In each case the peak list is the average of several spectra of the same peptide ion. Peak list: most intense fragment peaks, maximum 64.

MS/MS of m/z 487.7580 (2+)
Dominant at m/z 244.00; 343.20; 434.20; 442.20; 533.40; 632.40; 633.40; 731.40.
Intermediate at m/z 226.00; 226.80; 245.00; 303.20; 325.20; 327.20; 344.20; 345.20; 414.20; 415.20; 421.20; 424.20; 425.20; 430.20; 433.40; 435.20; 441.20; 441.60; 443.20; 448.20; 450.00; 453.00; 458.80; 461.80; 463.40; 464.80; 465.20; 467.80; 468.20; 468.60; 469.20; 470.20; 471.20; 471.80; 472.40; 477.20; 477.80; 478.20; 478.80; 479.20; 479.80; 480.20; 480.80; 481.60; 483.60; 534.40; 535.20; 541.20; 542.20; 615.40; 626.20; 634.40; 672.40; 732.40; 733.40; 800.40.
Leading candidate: DQVVVMQR, probability 99%
Calculated monoisotopic mass: 973.5015 Da
Explained intensity: 62%
Residues the ladder does not order: D1-Q2
Peak annotations: 226.00 b2-H2O | 244.00 b2 | 303.20 y2 | 325.20 b3-H2O | 343.20 b3 | 414.20 a4 | 424.20 b4-H2O | 434.20 y3 | 435.20 y3 isotope | 442.20 b4 | 443.20 b4 isotope | 478.80 p-H2O++ | 533.40 y4 | 534.40 y4 isotope | 541.20 b5 | 542.20 b5 isotope | 615.40 y5-NH3 | 632.40 y5 | 633.40 y5 isotope | 672.40 b6 | 731.40 y6 | 732.40 y6 isotope | 800.40 b7

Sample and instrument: The sample originates from Danio rerio. The fragments were produced by CID. Fragments were measured at unit resolution, so match them within 0.5 m/z.